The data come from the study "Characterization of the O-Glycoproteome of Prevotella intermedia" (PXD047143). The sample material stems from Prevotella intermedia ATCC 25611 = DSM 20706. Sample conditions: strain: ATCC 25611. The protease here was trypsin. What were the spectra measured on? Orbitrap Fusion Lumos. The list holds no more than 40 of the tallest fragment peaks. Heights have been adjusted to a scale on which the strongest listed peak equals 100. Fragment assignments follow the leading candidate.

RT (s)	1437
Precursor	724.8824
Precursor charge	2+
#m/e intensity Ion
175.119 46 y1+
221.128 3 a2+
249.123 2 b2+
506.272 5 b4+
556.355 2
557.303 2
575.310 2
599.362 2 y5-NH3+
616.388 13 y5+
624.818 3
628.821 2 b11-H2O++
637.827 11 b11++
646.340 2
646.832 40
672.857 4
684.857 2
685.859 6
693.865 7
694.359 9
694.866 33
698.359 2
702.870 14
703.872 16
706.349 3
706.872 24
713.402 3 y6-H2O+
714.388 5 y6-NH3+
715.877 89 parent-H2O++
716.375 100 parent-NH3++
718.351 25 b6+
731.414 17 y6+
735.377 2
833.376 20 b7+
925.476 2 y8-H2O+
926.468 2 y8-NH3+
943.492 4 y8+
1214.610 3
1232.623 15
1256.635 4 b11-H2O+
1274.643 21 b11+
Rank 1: TFTRPDDATLRR (prob. 0.90)
Molecular formula: C61H101N21O20
Mass error: -2.0 ppm
Explained intensity: 66%
Backbone bonds with an ion: 5 of 11
Neutral mass: 1447.750 Da